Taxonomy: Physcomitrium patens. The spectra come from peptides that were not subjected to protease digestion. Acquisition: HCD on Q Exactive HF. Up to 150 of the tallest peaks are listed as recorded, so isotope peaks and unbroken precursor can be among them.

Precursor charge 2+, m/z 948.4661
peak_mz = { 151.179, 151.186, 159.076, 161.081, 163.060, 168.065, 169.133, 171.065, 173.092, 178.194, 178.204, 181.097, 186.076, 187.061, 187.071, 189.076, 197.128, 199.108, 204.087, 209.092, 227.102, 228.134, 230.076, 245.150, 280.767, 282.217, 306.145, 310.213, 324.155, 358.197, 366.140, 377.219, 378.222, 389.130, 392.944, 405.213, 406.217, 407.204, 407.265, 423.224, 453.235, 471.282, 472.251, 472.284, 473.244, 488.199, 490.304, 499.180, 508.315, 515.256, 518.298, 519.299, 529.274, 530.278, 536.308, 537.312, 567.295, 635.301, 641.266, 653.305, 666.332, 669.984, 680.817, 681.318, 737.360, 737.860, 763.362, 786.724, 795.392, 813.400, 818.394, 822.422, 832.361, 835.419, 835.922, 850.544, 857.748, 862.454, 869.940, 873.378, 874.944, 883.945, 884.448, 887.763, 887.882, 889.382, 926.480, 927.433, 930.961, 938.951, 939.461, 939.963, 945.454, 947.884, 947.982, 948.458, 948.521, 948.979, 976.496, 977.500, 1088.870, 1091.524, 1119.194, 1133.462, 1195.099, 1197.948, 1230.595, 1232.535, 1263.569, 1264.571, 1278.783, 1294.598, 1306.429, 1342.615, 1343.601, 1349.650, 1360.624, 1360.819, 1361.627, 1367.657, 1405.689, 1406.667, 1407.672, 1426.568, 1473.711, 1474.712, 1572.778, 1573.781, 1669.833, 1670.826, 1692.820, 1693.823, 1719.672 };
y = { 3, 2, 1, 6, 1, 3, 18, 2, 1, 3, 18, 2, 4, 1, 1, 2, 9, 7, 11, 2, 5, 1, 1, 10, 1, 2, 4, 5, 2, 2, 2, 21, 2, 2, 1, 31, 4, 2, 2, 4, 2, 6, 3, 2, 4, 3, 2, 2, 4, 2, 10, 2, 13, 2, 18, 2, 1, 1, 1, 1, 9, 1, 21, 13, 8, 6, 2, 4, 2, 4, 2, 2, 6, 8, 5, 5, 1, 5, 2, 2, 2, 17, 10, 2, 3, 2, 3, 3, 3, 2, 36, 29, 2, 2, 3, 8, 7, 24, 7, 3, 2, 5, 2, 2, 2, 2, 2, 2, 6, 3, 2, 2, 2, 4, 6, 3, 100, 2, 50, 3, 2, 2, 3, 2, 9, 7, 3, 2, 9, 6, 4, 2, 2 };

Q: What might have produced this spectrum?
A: EPPVLPGDDNPVHGPGGNK
Match confidence: very high

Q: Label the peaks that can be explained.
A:
1360.624: y_14
1361.627: y_14 M+1
939.461: parent-18(2+)
405.213: b_4-18
939.963: parent-18(2+) M+1
680.817: y_14(2+)
536.308: b_5
169.133: internal-PV-28
883.945: y_18(2+)
529.274: y_6
681.318: y_14(2+) M+1
884.448: y_18(2+) M+1
518.298: b_5-18
1473.711: y_15
197.128: internal-PV
1669.833: y_17
666.332: y_7
737.360: y_15(2+)
835.419: y_17(2+)
1474.712: y_15 M+1
199.108: a_2
976.496: y_10
1343.601: y_14-17
1670.826: y_17 M+1
737.860: y_15(2+) M+1
1263.569: y_13
835.922: y_17(2+) M+1
862.454: y_9
1091.524: y_11
227.102: b_2
310.213: internal-PVL
306.145: b_3-18
508.315: a_5
1342.615: y_14-18
423.224: b_4
406.217: b_4-18 M+1
1407.672: b_14-18 M+1
1349.650: b_13-18
977.500: y_10 M+1
1367.657: b_13
472.251: y_5
1264.571: y_13 M+1
1572.778: y_16
1573.781: y_16 M+1
499.180: internal-PGDDN
1406.667: b_14-18
537.312: b_5 M+1
324.155: b_3
530.278: y_6 M+1
874.944: y_18-18(2+)
407.265: internal-PPVL
1230.595: b_12
209.092: b_2-18
818.394: b_17(2+)
519.299: b_5-18 M+1
230.076: internal-DN

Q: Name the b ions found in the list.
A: b2, b3, b4, b5, b12, b13 and b17.

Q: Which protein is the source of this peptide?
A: Uncharacterized protein (PHYPA_010347, A0A2K1KBL7), residues 244 to 262 (not unique: other genes encoding it, 1).